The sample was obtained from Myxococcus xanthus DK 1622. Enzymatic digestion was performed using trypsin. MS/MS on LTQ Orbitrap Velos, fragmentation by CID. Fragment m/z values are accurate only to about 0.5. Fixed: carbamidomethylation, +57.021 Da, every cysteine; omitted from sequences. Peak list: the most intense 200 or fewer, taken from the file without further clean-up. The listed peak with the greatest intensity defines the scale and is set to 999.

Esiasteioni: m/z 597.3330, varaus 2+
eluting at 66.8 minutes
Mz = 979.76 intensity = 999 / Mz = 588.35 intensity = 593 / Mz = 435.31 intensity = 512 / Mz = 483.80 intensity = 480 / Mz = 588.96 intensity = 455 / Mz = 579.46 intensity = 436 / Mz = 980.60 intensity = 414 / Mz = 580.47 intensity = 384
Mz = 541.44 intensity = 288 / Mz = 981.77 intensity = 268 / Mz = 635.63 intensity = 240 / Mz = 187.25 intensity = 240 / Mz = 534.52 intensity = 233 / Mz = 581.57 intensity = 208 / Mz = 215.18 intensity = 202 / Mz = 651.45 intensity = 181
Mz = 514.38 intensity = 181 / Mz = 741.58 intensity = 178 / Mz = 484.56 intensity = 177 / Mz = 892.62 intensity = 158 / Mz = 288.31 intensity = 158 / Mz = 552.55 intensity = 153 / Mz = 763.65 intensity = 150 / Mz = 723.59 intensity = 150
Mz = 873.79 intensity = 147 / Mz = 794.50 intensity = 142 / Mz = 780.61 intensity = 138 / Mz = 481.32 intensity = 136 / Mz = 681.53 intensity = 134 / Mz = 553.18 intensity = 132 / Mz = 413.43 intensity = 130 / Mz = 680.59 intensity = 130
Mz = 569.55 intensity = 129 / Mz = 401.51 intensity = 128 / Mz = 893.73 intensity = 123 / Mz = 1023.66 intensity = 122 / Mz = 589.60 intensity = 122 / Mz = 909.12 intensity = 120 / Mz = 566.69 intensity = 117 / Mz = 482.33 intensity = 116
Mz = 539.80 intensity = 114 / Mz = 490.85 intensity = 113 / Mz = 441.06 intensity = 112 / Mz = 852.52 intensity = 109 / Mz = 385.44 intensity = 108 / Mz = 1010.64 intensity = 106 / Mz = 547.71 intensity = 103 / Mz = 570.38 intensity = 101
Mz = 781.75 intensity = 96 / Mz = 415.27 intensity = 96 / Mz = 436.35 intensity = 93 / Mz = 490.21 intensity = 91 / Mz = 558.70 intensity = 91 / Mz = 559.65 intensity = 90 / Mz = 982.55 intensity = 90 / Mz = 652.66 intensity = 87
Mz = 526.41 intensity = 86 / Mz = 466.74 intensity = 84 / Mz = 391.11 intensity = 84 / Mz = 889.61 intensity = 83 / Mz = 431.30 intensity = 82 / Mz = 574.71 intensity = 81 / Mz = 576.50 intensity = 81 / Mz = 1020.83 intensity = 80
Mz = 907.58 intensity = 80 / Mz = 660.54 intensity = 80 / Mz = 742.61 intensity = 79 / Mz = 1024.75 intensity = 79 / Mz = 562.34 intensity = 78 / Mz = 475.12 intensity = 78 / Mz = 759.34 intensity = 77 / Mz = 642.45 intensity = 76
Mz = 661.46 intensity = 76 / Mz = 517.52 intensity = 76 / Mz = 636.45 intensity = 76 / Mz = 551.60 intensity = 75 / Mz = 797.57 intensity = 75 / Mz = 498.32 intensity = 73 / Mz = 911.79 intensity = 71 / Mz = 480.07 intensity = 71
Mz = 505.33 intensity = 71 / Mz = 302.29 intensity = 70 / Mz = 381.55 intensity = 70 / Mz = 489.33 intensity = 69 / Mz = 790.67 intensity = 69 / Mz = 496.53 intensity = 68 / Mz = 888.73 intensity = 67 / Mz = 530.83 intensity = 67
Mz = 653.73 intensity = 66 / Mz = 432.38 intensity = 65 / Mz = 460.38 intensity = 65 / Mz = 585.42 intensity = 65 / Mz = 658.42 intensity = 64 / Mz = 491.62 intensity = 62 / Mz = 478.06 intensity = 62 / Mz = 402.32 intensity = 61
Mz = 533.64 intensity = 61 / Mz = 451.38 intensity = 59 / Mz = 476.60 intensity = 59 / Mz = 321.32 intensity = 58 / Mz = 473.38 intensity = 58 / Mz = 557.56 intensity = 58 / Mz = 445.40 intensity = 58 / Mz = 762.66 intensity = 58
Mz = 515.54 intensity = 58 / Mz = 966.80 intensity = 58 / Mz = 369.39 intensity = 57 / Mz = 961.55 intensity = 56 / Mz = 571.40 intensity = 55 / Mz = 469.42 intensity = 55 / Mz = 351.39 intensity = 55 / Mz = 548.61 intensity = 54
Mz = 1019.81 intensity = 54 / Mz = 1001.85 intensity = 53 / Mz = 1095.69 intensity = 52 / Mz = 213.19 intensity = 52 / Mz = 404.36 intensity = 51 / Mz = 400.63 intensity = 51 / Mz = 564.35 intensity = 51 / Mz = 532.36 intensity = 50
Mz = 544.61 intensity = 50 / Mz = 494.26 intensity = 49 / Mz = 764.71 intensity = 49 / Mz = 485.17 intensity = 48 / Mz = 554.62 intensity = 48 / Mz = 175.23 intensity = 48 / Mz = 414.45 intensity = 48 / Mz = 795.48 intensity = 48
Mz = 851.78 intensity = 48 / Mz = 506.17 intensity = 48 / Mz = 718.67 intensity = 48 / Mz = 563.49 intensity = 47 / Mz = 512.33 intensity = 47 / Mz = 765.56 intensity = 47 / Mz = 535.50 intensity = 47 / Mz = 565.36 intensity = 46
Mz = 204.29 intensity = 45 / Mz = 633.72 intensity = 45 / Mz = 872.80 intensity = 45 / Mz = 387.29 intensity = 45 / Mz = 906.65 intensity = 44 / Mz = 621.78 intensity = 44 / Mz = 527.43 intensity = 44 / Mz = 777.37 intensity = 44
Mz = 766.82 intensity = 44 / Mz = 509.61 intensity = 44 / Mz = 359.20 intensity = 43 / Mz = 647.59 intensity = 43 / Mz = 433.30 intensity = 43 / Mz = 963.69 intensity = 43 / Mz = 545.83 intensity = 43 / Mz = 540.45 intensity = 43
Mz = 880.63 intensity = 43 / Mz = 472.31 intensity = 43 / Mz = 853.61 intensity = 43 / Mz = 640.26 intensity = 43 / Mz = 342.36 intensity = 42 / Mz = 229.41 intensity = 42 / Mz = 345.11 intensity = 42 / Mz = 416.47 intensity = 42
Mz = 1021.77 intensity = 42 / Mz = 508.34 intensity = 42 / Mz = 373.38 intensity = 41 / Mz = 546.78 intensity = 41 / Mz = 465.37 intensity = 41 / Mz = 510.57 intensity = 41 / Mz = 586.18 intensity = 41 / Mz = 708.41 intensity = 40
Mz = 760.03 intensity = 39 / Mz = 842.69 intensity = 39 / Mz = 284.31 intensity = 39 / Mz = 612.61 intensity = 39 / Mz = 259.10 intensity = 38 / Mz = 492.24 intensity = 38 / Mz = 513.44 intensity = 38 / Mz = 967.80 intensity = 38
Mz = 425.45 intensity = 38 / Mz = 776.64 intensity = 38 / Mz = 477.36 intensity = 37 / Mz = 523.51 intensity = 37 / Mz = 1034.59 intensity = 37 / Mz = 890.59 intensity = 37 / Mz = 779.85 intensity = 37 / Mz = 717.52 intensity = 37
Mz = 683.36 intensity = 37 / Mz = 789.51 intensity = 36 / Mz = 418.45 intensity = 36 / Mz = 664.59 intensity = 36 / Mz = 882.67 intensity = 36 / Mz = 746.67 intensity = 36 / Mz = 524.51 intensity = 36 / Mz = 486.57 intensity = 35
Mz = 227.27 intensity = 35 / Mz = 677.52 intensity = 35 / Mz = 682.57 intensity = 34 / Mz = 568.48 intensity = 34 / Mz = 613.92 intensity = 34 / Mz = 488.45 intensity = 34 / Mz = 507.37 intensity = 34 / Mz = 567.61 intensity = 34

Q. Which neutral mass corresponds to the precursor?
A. 1192.651 Da, found by subtracting 1.00728 from the m/z and multiplying the difference by 2.

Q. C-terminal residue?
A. R = arginine.

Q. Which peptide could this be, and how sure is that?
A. TLSEQTVFLR
Confidence: 99%

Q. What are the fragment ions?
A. 175.23 (y1), 288.31 (y2), 435.31 (y3), 534.52 (y4), 635.63 (y5), 763.65 (y6), 892.62 (y7), 979.76 (y8), 215.18 (b2), 302.29 (b3), 431.30 (b4), 660.54 (b6), 906.65 (b8), 284.31 (b3-H2O), 413.43 (b4-H2O), 541.44 (b5-H2O), 642.45 (b6-H2O), 741.58 (b7-H2O), 889.61 (b8-NH3), 187.25 (a2), 588.35 (parent-H2O++), 414.45 (b4-H2O M+1), 436.35 (y3 M+1), 535.50 (y4 M+1), 636.45 (y5 M+1), 764.71 (y6 M+1), 890.59 (b8-NH3 M+1), 980.60 (y8 M+1)

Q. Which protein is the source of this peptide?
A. Acetyltransferase, GNAT family (MXAN_4576, Q1D3M9), residues 779 to 788.

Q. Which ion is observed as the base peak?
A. Assignment for m/z 979.76: y8, i.e. the last 8 residues (SEQTVFLR), charge 1+.

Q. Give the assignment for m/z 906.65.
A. m/z 906.65 is due to b8, that is, the first 8 residues (TLSEQTVF), charge 1+.

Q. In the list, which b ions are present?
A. b2, b3, b4, b6 and b8.